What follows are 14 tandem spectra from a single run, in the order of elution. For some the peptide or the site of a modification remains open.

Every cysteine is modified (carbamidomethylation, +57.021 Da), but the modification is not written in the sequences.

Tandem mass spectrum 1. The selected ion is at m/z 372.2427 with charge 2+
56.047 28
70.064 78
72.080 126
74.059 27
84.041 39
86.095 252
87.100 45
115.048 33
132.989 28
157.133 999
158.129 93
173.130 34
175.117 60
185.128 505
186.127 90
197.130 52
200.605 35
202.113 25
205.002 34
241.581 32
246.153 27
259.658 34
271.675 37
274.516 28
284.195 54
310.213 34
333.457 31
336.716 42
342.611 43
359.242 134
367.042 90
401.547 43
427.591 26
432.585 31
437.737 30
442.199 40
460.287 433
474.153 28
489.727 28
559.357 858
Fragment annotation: 175.117 y1 +R, 246.153 y2 +A, 359.242 y3 +I, 460.287 y4 +T, 559.357 y5 +V, 185.128 b2 +AI, 284.195 b3 +V, 157.133 a2, 72.080 Imm-V, 74.059 Imm-T, 86.095 Imm-L/I
Rank 1: AIVTIAR [fairly confident, 95%]
Calculated monoisotopic mass: 742.4701 Da

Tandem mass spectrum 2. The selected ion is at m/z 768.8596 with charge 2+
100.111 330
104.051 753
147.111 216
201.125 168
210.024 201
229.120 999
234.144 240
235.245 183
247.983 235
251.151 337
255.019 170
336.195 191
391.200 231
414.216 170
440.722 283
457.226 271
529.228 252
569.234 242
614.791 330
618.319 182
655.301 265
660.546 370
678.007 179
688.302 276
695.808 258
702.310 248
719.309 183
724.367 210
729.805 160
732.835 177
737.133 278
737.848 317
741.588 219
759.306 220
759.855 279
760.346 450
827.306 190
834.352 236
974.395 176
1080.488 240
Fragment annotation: 147.111 y1 +K, 234.144 y2 +S, 1080.488 y10, 719.309 y13 2+ +EVE, 229.120 b2 +VE, 457.226 b4 +VE, 974.395 b9, 201.125 a2, 759.855 precursor-H2O 2+, 760.346 precursor-NH3 2+
Rank 1: VEVEPAPDDIDTSK and a sodium ion in place of a proton (+21.982 Da), position not fixed by the fragments [doubtful, 35%]

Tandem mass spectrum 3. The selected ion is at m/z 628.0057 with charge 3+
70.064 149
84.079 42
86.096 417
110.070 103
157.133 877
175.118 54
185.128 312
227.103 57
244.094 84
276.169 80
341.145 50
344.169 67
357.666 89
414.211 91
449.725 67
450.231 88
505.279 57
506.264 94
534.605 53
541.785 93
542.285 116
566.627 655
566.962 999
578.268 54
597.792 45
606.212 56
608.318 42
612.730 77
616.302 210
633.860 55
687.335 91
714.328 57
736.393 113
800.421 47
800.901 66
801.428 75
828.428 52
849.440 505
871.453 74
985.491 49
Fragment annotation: 175.118 y1 +R, 276.169 y2 +T, 616.302 y5 +PQD, 687.335 y6 +A, 344.169 y6 2+, 800.421 y7 +L, 871.453 y8 +A, 736.393 y13 2+, 800.901 y14 2+ +E, 849.440 y15 2+ +P, 566.627 y15 3+, 185.128 b2 +AI, 449.725 b8 2+, 506.264 b9 2+ +L, 541.785 b10 2+ +A, 633.860 b12 2+ +LA, 157.133 a2, 227.103 int PE, 341.145 int PQD, 714.328 int PEHNVH, 70.064 Imm-P, 86.096 Imm-L/I, 110.070 Imm-H, 542.285 b10 2+ M+1, 566.962 y15 3+ M+1
Rank 1: AIPEHNVHLALAPQDTR [confident, 99%]
Calculated monoisotopic mass: 1880.9857 Da

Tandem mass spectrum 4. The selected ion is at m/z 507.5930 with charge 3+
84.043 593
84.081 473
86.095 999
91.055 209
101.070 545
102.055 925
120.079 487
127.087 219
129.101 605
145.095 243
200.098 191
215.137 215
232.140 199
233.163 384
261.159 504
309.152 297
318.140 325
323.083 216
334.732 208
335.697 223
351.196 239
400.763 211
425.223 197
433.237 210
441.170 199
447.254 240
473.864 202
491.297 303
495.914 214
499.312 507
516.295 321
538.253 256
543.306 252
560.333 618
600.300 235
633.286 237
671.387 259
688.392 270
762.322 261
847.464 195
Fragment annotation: 447.254 y3 +K[Carbamyl]EK, 560.333 y4 +L, 688.392 y5 +Q, 261.159 b2 +FL, 633.286 b5 +DQE, 762.322 b6 +E, 129.101 y1-H2O, 543.306 y4-NH3, 335.697 y5-H2O 2+, 233.163 a2, 84.043 Imm-E-H2O, 84.081 Imm-K-NH3, 86.095 Imm-L/I, 101.070 Imm-Q, 102.055 Imm-E, 120.079 Imm-F
Rank 1: FLDQEEAQLK[Carbamyl]EK [leaning, 80%]; alternatively FLDQEEAQLKEK[Carbamyl] [doubtful, 10%]
These differ only in where the modification sits.

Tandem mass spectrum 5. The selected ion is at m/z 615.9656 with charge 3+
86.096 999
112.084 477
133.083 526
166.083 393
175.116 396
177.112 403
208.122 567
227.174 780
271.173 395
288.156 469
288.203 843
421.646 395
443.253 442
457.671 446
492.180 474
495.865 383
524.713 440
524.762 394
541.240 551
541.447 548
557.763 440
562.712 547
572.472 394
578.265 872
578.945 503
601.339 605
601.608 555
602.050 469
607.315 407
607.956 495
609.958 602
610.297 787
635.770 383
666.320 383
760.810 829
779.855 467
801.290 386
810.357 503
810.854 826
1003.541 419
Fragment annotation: no ion series assigned
Rank 1: unknown

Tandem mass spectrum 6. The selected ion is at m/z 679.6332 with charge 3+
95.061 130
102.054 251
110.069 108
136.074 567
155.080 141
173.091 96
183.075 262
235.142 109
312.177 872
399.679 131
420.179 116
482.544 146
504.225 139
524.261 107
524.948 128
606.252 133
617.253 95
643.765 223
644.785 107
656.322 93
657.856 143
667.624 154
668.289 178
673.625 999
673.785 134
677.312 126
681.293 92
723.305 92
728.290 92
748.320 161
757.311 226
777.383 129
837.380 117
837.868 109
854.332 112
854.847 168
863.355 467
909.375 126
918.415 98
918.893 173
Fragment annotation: 312.177 y2 +HR, 524.261 y4 +PD, 673.785 y11 2+, 723.305 y12 2+ +V, 837.380 y14 2+ +DL, 918.893 y15 2+ +Y, 757.311 b13 2+, 863.355 b15 2+ +PD, 183.075 b2-H2O, 748.320 b13-H2O 2+, 854.847 b15-NH3 2+, 102.054 a1, 173.091 a2, 673.625 precursor-H2O 3+, 110.069 Imm-H, 136.074 Imm-Y
Rank 1: EAYDLVGIQYEGHPDHR plus a calcium ion in place of two protons (+37.947 Da), site not determined [tentative, 40%]

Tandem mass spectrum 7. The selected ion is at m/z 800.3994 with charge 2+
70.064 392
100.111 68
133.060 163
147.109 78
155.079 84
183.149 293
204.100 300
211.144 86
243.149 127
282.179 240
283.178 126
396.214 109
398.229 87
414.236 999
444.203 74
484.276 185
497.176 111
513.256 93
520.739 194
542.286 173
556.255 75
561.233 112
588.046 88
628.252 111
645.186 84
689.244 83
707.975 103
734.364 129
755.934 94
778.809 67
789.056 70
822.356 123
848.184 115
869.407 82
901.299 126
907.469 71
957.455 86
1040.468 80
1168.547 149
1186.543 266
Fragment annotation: 133.060 y1 +N, 204.100 y2 +A, 414.236 y4 +PI, 542.286 y5 +Q, 484.276 b5, 957.455 b10, 1186.543 b12 +TQ, 1168.547 b12-H2O, 183.149 int PI-CO, 211.144 int PI, 282.179 int PIA, 70.064 Imm-P
Rank 1: ALGEIGSEEATQPIAN [fairly confident, 90%]
Calculated monoisotopic mass: 1598.7788 Da

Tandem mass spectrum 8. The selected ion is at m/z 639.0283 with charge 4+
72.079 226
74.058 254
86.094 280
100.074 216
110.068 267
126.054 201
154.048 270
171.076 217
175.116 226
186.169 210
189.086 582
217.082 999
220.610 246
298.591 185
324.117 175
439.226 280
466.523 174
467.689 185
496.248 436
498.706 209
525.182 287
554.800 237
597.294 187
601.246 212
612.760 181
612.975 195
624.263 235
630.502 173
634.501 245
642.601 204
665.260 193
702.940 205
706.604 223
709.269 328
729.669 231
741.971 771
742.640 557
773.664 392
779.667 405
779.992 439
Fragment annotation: 175.116 y1 +R, 439.226 y3 +TY, 496.248 y4 +G, 597.294 y5 +T, 741.971 y19 3+, 779.667 y20 3+ +L, 217.082 b2 +SE, 189.086 a2, 634.501 precursor-H2O 4+, 72.079 Imm-V, 74.058 Imm-T, 86.094 Imm-L/I, 110.068 Imm-H
Rank 1: SELVSDSGHTFEHTFDETGTYR with a potassium ion in place of a proton (+37.956 Da); the site is not settled [tentative, 40%]

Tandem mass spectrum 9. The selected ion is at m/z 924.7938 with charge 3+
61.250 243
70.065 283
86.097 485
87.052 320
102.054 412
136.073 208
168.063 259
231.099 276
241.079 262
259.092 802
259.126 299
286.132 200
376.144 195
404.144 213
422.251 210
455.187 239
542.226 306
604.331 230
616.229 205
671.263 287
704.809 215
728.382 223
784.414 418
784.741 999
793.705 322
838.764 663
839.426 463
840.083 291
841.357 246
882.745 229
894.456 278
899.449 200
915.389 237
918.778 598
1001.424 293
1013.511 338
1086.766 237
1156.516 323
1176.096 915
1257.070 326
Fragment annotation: 899.449 y18 2+, 1013.511 y20 2+ +EV, 1176.096 y23 2+ +PDI, 259.092 b2 +EE, 1257.070 b24 2+, 241.079 b2-H2O, 404.144 b3-H2O, 616.229 b5-H2O, 102.054 a1, 231.099 a2, 918.778 precursor-H2O 3+, 376.144 int YPD, 70.065 Imm-P, 86.097 Imm-L/I, 136.073 Imm-Y
Rank 1: EEYPDIEVTENPVAGGAGQNLHAVIK and a sodium ion in place of a proton (+21.982 Da), position not fixed by the fragments [tentative, 40%]

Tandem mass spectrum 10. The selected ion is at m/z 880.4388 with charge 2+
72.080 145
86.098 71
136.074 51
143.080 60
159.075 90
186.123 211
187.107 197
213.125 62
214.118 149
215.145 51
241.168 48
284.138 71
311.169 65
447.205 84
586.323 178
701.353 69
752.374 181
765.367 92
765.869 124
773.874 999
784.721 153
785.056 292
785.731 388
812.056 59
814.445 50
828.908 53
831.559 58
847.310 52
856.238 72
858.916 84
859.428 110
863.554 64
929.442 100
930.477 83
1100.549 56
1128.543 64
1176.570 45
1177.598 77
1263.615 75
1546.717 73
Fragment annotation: 586.323 y5, 701.353 y6 +D, 814.445 y7 +I, 929.442 y8 +D, 1100.549 y9 +K[Carbamyl], 1263.615 y10 +Y, 773.874 y12 2+ +PW, 214.118 b2 +NV, 311.169 b3 +P, 765.367 y12-NH3 2+, 186.123 a2, 284.138 int PW, 72.080 Imm-V, 86.098 Imm-L/I, 136.074 Imm-Y, 765.869 y12-NH3 2+ M+1
Rank 1: NVPWYK[Carbamyl]DIDPLNSR [fairly confident, 90%]
Calculated monoisotopic mass: 1758.8689 Da

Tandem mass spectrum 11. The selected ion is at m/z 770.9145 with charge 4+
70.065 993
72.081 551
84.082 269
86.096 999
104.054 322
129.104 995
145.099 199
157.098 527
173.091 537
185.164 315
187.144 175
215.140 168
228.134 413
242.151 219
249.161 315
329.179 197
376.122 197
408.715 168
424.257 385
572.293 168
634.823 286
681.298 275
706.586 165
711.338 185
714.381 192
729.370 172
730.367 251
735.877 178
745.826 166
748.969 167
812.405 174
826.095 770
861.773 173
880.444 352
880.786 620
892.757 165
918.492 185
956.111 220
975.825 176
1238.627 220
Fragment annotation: 729.370 y7, 1238.627 y23 2+, 826.095 y23 3+, 880.444 y24 3+ +Y, 157.098 b2 +GV, 228.134 b3 +A, 329.179 b4 +T, 634.823 y12-H2O 2+, 424.257 b5-H2O, 129.104 a2, 173.091 int AT, 70.065 Imm-P, 72.081 Imm-V, 86.096 Imm-L/I, 880.786 y24 3+ M+1
Rank 1: GVATLYPETIHIVTLADTGVEK[Carbamyl]PADLEGK [doubtful, 25%]

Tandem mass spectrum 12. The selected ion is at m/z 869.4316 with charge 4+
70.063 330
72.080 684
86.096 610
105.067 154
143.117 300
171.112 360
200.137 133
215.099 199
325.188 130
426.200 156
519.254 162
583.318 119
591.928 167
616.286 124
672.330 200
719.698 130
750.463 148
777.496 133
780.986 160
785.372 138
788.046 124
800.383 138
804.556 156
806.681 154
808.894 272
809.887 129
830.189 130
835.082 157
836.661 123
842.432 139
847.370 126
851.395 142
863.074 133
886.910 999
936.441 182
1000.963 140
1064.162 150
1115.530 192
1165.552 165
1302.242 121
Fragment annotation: 519.254 y5, 886.910 y16 2+, 936.441 y17 2+ +V, 1000.963 y18 2+ +E, 171.112 b2 +AV, 583.318 b6, 842.432 b8-NH3, 143.117 a2, 70.063 Imm-P, 72.080 Imm-V, 86.096 Imm-L/I
Rank 1: AVLNANYLASQVDLEVPYGPFHHEFAATAGDR selected as M+2 [tentative, 55%]

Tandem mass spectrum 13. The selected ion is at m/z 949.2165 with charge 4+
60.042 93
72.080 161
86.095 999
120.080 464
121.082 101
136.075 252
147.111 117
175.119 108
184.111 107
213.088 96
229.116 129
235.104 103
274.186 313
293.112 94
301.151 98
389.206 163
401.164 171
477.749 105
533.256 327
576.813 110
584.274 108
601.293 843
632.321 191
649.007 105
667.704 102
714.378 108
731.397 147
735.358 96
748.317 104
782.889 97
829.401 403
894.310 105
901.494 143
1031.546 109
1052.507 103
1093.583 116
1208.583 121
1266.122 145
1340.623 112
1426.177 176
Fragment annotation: 175.119 y1 +R, 274.186 y2 +V, 601.293 y5 +PDD, 301.151 y5 2+, 714.378 y6 +I, 829.401 y7 +D, 576.813 b11 2+, 1093.583 b20 2+, 1208.583 b22 2+ +DD, 1266.122 b23 2+ +D, 584.274 y5-NH3, 632.321 b12-H2O 2+, 213.088 int PD, 229.116 int EV, 293.112 int YE, 401.164 int GDLD, 72.080 Imm-V, 86.095 Imm-L/I, 120.080 Imm-F, 136.075 Imm-Y, 121.082 Imm-F M+1
Rank 1: IIAGHPAYEVTEGEILLHLEDDDFGDLDIPDDVR selected as M+2 [fairly confident, 90%]
Calculated monoisotopic mass: 3790.8214 Da

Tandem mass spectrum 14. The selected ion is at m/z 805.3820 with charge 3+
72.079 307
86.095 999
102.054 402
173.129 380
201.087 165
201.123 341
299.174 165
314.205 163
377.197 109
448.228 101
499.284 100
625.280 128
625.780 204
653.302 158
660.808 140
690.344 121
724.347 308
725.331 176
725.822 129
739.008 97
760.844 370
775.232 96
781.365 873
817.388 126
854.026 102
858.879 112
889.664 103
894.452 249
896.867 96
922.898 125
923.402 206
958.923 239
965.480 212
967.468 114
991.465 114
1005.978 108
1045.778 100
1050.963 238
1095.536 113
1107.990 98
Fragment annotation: 377.197 y3 +MAR, 653.302 y5 +EF, 724.347 y6 +A, 781.365 y7 +G, 894.452 y8 +L, 965.480 y9 +A, 858.879 y16 2+, 922.898 y17 2+ +Q, 1050.963 y20 2+ +GQA, 201.123 b2 +SL, 314.205 b3 +L, 499.284 b5 +GQ, 173.129 a2, 201.087 int EA, 72.079 Imm-V, 86.095 Imm-L/I, 102.054 Imm-E, 923.402 y17 2+ M+1
Rank 1: SLLGQAQGDVEEAEALGAEFMAR with a sodium ion in place of a proton (+21.982 Da) (unlocalised) [fairly confident, 90%]

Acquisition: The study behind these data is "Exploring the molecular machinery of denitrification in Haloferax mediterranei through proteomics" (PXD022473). Sample source (organism): Haloferax mediterranei ATCC 33500. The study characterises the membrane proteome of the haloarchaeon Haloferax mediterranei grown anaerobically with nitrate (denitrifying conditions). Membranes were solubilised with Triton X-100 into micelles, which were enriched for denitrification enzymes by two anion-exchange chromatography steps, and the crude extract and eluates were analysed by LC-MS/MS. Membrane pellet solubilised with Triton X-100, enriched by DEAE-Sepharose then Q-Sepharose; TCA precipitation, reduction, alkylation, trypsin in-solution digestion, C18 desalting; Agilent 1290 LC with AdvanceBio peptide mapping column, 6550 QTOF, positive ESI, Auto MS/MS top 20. The sample: strain: R-4 (ATCC 33500); material: membrane fraction (detergent micelles); genotype: wild type; treatment: anaerobic with 50 mM nitrate (denitrifying); time: 6 days anaerobic incubation; medium: 20% salt water with 0.5% yeast extract; extract: Triton X-100 solubilised membrane proteins; method: reversed-phase peptide LC, positive ESI QTOF, Auto MS/MS. Digestion of the proteins employed trypsin. Peptide fragmentation: CID.